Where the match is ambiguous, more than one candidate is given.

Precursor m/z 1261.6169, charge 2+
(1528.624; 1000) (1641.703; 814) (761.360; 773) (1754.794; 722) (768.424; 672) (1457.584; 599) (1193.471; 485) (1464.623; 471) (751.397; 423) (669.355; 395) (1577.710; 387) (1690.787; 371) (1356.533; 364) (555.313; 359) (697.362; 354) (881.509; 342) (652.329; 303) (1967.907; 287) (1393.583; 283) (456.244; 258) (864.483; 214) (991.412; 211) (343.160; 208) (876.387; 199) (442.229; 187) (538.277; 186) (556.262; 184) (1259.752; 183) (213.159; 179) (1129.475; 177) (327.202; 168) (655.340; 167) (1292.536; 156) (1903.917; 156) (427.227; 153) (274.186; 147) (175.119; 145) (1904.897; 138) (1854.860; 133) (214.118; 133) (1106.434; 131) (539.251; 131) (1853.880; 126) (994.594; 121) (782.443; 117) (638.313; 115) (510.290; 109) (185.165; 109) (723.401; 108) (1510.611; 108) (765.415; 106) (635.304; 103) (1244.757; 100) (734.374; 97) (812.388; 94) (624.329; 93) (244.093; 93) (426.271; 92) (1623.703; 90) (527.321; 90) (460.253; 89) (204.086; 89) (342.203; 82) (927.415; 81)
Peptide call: IVENVNVIIATYSDDDGPM[+15.9949]GEVR
Probability correct: 90%
Elemental formula: C107H172N28O40S; Theoretical neutral mass: 2521.2006 Da; Explained intensity: 84%; Organism: Nasonia vitripennis; Precursor neutral mass: 2521.219 Da; Order not shown by the fragments: I1-V2, G17-M19, G20-E21
Annotation:
175.119,y1
274.186,y2
460.253,y4
761.360,y7
876.387,y8
991.412,y9
1106.434,y10
1193.471,y11
1356.533,y12
1457.584,y13
1528.624,y14
1641.703,y15
1754.794,y16
1967.907,y18
213.159,b2
342.203,b3
456.244,b4
555.313,b5
669.355,b6
768.424,b7
881.509,b8
994.594,b9
697.362,y7-CH4SO
812.388,y8-CH4SO
927.415,y9-CH4SO
1129.475,y11-CH4SO
1292.536,y12-CH4SO
1393.583,y13-CH4SO
1464.623,y14-CH4SO
1510.611,y14-H2O
1577.710,y15-CH4SO
1623.703,y15-H2O
1690.787,y16-CH4SO
652.329,b6-NH3
751.397,b7-NH3
864.483,b8-NH3
185.165,a2
527.321,a5
214.118,NV internal
244.093,EN internal
327.202,NVI internal
343.160,VEN internal
426.271,VNVI internal
427.227,NVNV internal
442.229,VENV internal

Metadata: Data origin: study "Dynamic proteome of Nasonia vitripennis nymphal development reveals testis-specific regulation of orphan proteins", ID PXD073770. Species of origin: Nasonia vitripennis. Digestion: trypsin. MS/MS acquired on Q Exactive HF.